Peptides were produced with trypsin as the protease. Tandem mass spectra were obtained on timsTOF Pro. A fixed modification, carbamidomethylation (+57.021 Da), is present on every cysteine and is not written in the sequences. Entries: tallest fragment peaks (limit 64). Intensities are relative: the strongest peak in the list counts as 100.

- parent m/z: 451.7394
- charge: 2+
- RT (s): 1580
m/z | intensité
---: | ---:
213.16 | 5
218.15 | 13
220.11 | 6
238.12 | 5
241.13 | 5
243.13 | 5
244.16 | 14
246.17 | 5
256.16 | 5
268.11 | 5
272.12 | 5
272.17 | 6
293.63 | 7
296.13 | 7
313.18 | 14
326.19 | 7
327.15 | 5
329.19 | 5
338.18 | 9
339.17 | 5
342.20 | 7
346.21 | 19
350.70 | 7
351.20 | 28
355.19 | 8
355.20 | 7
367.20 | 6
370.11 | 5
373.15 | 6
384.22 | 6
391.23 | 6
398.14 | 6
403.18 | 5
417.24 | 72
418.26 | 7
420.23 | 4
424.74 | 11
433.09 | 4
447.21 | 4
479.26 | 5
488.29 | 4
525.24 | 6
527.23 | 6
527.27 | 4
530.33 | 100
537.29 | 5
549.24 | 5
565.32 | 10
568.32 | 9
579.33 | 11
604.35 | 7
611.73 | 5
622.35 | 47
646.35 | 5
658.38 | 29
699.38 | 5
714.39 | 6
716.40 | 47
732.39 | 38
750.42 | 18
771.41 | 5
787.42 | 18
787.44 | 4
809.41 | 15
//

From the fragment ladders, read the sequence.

A neutral mass of 901.464 Da follows from the precursor at m/z 451.7394 with charge 2+.

y series (read from the C-terminus; start 19.018, water plus a proton):
y2 218.15: +199.13 = a gap that may be A + K (this step gives no order)
y3 346.21: +128.06 = Q
y4 417.24: +71.03 = A
y5 530.33: +113.09 = L/I
y6 716.40: +186.07 = W
y7 787.44: +71.04 = A
The last y ion falls 115.03 short of MH+, which corresponds to D

From these steps alone: DAWLAQ[199.13 Da]. Leu and Ile weigh the same, so both are written L.

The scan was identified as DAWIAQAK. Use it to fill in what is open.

- AK: calculated 199.132, observed 199.13
Its calculated mass is 901.466 Da, and the precursor gives 901.464.

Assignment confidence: 0.99
Peak annotations:
| m/z | ion |
|---|---|
| 218.15 | y2 |
| 346.21 | y3 |
| 373.15 | b3 |
| 384.22 | IAQA internal |
| 417.24 | y4 |
| 530.33 | y5 |
| 699.38 | y6-NH3 |
| 716.40 | y6 |
| 787.44 | y7 |